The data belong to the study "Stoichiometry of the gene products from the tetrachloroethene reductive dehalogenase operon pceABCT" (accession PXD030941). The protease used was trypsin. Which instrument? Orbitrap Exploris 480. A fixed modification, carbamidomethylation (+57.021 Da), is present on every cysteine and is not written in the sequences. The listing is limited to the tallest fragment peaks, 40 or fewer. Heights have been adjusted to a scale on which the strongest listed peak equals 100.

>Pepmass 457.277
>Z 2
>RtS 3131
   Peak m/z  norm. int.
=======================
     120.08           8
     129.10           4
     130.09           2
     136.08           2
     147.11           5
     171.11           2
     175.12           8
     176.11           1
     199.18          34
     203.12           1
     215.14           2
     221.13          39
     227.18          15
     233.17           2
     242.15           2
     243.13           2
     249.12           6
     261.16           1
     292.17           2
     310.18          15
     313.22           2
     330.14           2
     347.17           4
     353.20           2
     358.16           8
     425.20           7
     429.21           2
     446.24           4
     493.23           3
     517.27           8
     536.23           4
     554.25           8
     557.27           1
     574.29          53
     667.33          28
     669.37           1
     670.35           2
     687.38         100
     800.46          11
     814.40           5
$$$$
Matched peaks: [(175.12, "y1 +R"), (347.17, "y3 +GD"), (446.24, "y4 +V"), (517.27, "y5 +A"), (574.29, "y6 +G"), (687.38, "y7 +I"), (800.46, "y8 +I"), (227.18, "b2 +II"), (330.14, "y3-NH3"), (429.21, "y4-NH3"), (557.27, "y6-NH3"), (669.37, "y7-H2O"), (670.35, "y7-NH3"), (199.18, "a2"), (171.11, "internal IG"), (242.15, "internal IGA")]
Possible peptides:
- IIIGAVGDR (prob. 0.99)
Modified residues: none; Monoisotopic mass: 912.5393 Da; Intensity explained: 61%; Bond coverage: 7 of 8; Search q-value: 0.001
Probably mixed in: TFLEDYK, 2+, precursor 458.23. Ions: y1 147.11, b2 249.12, y2 310.18, y3 425.20, y4 554.25, y5 667.33, y6 814.40